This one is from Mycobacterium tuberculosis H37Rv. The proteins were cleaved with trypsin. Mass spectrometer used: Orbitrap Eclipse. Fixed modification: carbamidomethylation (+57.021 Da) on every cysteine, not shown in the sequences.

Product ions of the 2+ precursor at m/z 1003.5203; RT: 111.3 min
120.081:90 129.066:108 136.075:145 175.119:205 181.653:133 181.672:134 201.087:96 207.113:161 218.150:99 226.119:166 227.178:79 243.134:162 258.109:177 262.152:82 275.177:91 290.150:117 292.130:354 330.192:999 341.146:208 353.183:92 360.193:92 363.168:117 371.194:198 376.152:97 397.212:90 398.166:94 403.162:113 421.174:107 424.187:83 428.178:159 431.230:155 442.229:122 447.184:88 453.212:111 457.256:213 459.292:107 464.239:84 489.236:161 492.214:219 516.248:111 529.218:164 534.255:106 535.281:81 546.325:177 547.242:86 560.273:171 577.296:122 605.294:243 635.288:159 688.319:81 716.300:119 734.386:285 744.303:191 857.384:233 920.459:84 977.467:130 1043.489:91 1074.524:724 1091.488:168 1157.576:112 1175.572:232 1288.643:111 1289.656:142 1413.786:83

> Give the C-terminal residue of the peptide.
It is lysine (K).

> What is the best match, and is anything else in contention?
{"AYGAELILTPGADGMSGAIAK": 0.99}

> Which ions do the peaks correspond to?
imm(Y) = 136.075 | a2 = 207.113 | y2 = 218.150 | int PGA = 226.119 | int GAE = 258.109 | b3 = 292.130 | int PGAD = 341.146 | b4 = 363.168 | int GAEL = 371.194 | int PGADG = 398.166 | int YGAE = 421.174 | y5 = 459.292 | y11^2 = 489.236 | b5 = 492.214 | y6 = 546.325 | a6 = 577.296 | b6 = 605.294 | y8 = 734.386 | y10 = 920.459 | y11 = 977.467 | y12 = 1074.524 | y13-H2O = 1157.576 | y13 = 1175.572 | y14 = 1288.643 | y14 iso1 = 1289.656